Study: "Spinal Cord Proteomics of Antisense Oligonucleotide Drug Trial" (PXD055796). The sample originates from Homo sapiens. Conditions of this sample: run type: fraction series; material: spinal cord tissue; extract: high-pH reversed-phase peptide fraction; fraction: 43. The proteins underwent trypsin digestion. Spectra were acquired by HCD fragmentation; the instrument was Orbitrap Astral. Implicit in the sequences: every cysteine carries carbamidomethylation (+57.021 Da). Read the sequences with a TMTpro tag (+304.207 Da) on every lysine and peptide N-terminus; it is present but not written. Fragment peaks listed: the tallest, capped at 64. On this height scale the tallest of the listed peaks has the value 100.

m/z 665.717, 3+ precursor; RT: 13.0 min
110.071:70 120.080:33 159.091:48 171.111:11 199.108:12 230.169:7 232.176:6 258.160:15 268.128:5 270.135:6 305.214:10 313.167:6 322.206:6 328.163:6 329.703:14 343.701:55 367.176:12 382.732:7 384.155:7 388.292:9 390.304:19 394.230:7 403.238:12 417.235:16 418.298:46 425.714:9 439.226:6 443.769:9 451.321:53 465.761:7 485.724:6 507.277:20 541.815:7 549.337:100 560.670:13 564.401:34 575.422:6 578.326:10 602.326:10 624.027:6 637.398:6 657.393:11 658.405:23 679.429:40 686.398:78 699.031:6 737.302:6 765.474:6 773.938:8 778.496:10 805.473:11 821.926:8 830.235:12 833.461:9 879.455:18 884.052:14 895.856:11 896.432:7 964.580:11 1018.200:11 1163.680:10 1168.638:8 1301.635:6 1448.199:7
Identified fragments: 451.32 is y1, 564.40 is y2, 679.43 is y3, 778.50 is y4, 964.58 is y5, 418.30 is b1, 549.34 is b2, 686.40 is b3, 343.70 is b3 2+, 833.46 is b4, 417.24 is b4 2+, 465.76 is b5 2+, 507.28 is b6-H2O 2+, 390.30 is a1, 658.41 is a3, 805.47 is a4, 171.11 is internal PT-CO, 199.11 is internal PT, 110.07 is imm H, 120.08 is imm F, 159.09 is imm W, 305.21 is intact tag
Top candidate: IMHFPTWVDLK
How sure: 99%
Lower-ranked matches: none close
Theoretical neutral mass: 1994.1309 Da
Explained intensity: 66%
Protein match: ATP-dependent RNA helicase DDX1 (DDX1, Q92499)
Position in protein: 422-432
Protein's organism: Homo sapiens
Stretches of unproven order: none